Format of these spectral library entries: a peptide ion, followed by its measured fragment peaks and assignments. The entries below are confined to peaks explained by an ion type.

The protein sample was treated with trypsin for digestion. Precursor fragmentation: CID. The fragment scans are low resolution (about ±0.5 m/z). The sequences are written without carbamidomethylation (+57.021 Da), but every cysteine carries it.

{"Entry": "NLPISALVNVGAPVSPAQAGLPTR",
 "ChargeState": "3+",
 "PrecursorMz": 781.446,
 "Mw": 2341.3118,
 "masses": [373.08,543.24,575.20,597.33,614.19,661.39,710.99,716.81,767.96,808.48,873.82,909.64,910.41,911.39,985.53,997.43,998.31,1021.51,1022.44,1057.93,1078.55,1149.57,1150.54,1193.49,1194.41],
 "heights": [256,110,77,999,97,407,192,111,574,117,165,101,194,107,168,149,99,246,179,292,144,380,249,203,88],
 "ion": ["y3","y5","b12 2+","y12 2+","y6","y14 2+","y15 2+","b15 2+","y16 2+","b8 or y17-H2O 2+","y18 2+","y19 2+","y9","y9 13C","b21 2+","y10","y10 13C","b10","b10 13C","y22 2+","b11","b12","b12 13C","y12","y12 13C"]}
Confidence in the match: 99%